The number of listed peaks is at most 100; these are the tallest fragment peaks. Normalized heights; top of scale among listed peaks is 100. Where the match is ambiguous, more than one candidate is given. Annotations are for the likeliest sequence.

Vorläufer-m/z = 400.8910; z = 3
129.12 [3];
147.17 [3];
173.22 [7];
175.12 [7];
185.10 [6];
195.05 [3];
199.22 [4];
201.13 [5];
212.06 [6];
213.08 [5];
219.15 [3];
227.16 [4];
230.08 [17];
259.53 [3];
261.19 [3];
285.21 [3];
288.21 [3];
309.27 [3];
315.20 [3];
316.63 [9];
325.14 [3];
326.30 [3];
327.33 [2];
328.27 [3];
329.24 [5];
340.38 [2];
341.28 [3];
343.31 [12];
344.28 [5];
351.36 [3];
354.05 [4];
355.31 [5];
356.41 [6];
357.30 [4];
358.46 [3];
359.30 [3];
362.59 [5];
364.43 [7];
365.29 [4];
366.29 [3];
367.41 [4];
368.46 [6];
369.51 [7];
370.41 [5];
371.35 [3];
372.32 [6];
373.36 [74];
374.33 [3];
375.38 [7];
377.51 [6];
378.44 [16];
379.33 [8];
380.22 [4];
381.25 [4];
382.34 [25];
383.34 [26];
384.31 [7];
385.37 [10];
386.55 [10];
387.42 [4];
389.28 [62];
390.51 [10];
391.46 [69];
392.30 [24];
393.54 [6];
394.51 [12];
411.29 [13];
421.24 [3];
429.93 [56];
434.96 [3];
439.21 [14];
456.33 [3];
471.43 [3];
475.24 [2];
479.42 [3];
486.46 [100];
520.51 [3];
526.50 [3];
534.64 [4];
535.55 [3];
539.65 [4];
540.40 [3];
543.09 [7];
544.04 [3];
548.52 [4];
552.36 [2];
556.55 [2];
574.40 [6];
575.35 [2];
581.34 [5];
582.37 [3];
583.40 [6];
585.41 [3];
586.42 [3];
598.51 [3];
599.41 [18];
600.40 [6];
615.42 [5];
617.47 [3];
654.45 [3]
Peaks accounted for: y5(2+) 316.63, y6(2+) +L 373.36, y7(2+) +I 429.93, y8(2+) +I 486.46, b2 +DN 230.08, b3 +I 343.31, b4 +I 456.33, b4-17 439.21
Ranking:
* DNIILNKENK (confidence 99%)
Explained intensity: 32% | Bond coverage: 4 of 9 | Taxon: Clostridioides difficile | Order not fixed by the main ion series: D1-N2, N6-K10

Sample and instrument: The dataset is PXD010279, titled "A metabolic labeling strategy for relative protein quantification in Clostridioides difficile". Biological source: Clostridioides difficile 630. Experimental condition: strain: 630Δerm; material: cells; extract: cytosolic protein fraction; medium: brain heart infusion (BHI) complex medium; time: early stationary phase; internal standard: 15N-labelled cells grown on 15N-CDCM. Peptides were produced with trypsin as the protease. Acquired on LTQ Orbitrap Velos with CID. Fragment masses are of low resolution, good to about 0.5 m/z.